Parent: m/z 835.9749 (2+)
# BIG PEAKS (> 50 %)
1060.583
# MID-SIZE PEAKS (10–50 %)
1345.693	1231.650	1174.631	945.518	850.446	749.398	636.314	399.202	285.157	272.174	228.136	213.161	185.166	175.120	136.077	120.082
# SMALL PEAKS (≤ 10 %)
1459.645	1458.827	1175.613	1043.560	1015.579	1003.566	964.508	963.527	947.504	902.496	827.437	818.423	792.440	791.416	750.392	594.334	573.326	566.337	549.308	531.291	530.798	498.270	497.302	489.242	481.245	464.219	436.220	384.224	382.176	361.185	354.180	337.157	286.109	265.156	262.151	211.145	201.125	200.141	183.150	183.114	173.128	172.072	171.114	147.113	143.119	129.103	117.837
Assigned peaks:
y(1) +R 175.120
y(2) +E[+57.0215] 361.185
y(3) +Q 489.242
y(4) +F 636.314
y(5) +I 749.398
y(6) +T 850.446
y(7) +I 963.527
y(8) +P 1060.583
y(8)^2 530.798
y(9) +N 1174.631
y(10) +G 1231.650
y(11) +N 1345.693
b(2) +LV 213.161
y(7)-H2O 945.518
y(8)-NH3 1043.560
b(6)-NH3 594.334
a(2) 185.166
int NG 172.072
int PI-CO 183.150
int IN-CO 200.141
int PI 211.145
int IN 228.136
int ING 285.157
int VING 384.224
int INGN 399.202
imm(F) 120.082
Suggested sequence: LVINGNPITIFQE[+57.0215]R 90%
Mods: carbamidomethylation on E13; Calculated mass: 1669.9152 Da; Explained intensity: 69%; Cleavages seen: 12 of 13; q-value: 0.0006; Protein: Glyceraldehyde-3-phosphate dehydrogenase (GAPDH, P04406); Residues: 67-80; Neutral mass: 1669.935 Da; Residues the ladder does not order: L1-V2

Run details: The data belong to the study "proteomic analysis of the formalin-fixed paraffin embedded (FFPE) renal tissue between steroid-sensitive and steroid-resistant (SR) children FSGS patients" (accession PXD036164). Organism: Homo sapiens. Sample conditions: material: kidney biopsy, formalin-fixed paraffin-embedded; clinical group: focal segmental glomerulosclerosis (children). Cleaved with trypsin. Acquired on Q Exactive HF with HCD.